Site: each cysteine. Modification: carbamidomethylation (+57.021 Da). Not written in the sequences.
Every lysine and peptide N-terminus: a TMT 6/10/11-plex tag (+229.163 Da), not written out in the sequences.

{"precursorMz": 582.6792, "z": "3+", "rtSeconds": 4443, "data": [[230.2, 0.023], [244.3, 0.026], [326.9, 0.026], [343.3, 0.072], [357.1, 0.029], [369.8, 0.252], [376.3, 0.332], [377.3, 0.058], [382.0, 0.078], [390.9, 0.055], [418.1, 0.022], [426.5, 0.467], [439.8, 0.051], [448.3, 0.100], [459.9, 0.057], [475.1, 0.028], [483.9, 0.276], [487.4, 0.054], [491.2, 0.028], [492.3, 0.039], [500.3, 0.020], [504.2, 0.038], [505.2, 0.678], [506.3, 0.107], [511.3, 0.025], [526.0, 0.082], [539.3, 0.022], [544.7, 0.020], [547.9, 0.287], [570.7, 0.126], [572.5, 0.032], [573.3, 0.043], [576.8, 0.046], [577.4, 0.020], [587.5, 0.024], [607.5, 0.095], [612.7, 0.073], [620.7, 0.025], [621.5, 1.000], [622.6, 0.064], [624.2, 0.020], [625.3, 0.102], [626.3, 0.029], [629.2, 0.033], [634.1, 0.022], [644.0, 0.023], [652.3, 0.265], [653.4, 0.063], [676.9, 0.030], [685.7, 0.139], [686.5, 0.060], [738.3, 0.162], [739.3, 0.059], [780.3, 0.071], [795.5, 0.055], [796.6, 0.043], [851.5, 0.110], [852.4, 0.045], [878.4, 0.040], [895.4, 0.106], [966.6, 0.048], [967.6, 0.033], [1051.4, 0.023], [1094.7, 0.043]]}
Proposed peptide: LPANLLDQFEK [strong, 95%]
Molecular formula: C75[13C]8H134N16[15N]2O22 | Precursor error: +1.6 ppm | Matched intensity: 75% | Backbone bonds with an ion: 9 of 10 | Residues the ladder does not order: P2-A3
Peak labels: b9 2+ = 621.5 | y2 = 505.2 | b6 2+ = 426.5 | y1 = 376.3 | b8 2+ = 547.9 | b7 2+ = 483.9 | y3 = 652.3 | b5 2+ = 369.8 | b5 = 738.3 | b10 2+ = 685.7 | b6 = 851.5 | y2 isotope = 506.3 | y5 = 895.4 | b4 = 625.3 | y5 2+ = 448.3 | b1 = 343.3 | y3 isotope = 653.4 | b5 isotope = 739.3 | y1 isotope = 377.3 | b7 = 966.6 | b6 isotope = 852.4 | b8 = 1094.7 | y5-NH3 = 878.4 | b7 isotope = 967.6 | b4 isotope = 626.3 | b3 = 511.3

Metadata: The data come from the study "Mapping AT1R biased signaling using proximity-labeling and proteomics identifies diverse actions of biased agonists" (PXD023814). The sample was sourced from Homo sapiens. Conditions of this sample: material: cells (streptavidin-enriched proximity-labeled proteins); genotype: doxycycline-inducible AT1R-APEX overexpression; extract: biotin-streptavidin enrichment; method: TMT multiplexed labeling, Orbitrap. The protease used was trypsin. The experiment used CID for fragmentation. Fragment masses are of low resolution, good to about 0.5 m/z.